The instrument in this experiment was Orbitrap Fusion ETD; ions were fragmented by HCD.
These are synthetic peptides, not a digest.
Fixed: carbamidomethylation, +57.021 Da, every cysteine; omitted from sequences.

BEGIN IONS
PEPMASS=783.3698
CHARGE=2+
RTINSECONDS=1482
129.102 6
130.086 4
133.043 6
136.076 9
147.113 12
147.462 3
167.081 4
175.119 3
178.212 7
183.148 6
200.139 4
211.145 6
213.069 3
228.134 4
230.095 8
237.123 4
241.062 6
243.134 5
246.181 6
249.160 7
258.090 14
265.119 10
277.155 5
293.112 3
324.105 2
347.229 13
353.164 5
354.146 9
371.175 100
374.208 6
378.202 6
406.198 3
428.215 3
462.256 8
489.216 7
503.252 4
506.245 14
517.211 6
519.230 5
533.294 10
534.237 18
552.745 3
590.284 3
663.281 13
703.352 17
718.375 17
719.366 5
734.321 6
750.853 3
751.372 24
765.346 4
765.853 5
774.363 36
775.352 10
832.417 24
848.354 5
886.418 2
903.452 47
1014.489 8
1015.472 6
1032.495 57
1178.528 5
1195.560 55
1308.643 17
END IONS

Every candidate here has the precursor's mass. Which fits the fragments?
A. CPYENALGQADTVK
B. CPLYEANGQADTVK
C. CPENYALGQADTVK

Choice B (CPLYEANGQADTVK).

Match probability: 99%
Fragment matches:
- y1, 147.11
- y2, 246.18
- y3, 347.23
- y4, 462.26
- y5, 533.29
- y7, 718.38
- y8, 832.42
- y9, 903.45
- y10, 1032.50
- y11, 1195.56
- y12, 1308.64
- y13 2+, 703.35
- b2, 258.09
- b3, 371.18
- b4, 534.24
- b5, 663.28
- b6, 734.32
- b7, 848.35
- y1-H2O, 129.10
- y1-NH3, 130.09
- y10-H2O, 1014.49
- y10-NH3, 1015.47
- y11-NH3, 1178.53
- b3-H2O, 353.16
- a1, 133.04
- a2, 230.10
- a4, 506.25
- p-H2O 2+, 774.36
- int(PL-CO), 183.15
- int(PL), 211.15
- int(LY-CO), 249.16
- int(YE-CO), 265.12
- int(LY), 277.16
- int(YE), 293.11
- int(PLY), 374.21
- int(LYE), 406.20
- int(PLYE), 503.25
- imm. Y, 136.08